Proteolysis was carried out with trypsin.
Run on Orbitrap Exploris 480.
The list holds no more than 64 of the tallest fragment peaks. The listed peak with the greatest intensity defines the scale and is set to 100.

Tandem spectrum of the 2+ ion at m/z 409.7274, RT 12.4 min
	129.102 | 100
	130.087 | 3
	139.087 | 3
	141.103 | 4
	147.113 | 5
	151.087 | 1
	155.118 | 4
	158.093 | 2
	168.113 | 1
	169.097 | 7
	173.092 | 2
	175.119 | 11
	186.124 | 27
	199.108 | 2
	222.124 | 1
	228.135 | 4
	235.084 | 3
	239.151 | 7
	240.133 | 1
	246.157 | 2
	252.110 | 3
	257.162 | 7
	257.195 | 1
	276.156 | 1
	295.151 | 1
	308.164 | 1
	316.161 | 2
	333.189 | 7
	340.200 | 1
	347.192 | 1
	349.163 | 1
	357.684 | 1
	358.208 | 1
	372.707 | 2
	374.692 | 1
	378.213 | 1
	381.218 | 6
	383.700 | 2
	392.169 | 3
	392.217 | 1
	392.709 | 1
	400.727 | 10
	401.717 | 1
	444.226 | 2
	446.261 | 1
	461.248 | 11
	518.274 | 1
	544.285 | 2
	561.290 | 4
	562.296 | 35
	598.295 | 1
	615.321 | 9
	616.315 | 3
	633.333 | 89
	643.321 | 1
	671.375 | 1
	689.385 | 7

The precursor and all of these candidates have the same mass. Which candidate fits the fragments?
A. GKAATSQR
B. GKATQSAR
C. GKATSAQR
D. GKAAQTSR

GKATQSAR, listed as B. For the b and y ions, the match counts are 6 for A, 10 for B, 8 for C and 6 for D.

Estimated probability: 0.99
Fragment ions: 158.093 y1-NH3, 168.113 b2-H2O, 169.097 b2-NH3, 173.092 internal AT, 175.119 y1, 186.124 b2, 222.124 y4-H2O^2+, 239.151 b3-H2O, 240.133 b3-NH3, 246.157 y2, 257.162 b3, 308.164 y6-H2O^2+, 316.161 y3-NH3, 333.189 y3, 340.200 b4-H2O, 358.208 b4, 372.707 y7-NH3^2+, 381.218 y7^2+, 400.727 precursor-H2O^2+, 461.248 y4, 544.285 y5-H2O, 562.296 y5, 615.321 y6-H2O, 633.333 y6
Likely also present: KKDVAEK/2 at m/z 409.24, with 147.113 y1, 257.195 b2, 276.156 y2, 347.192 y3, 446.261 y4, 561.290 y5, 671.375 b6, 689.385 y6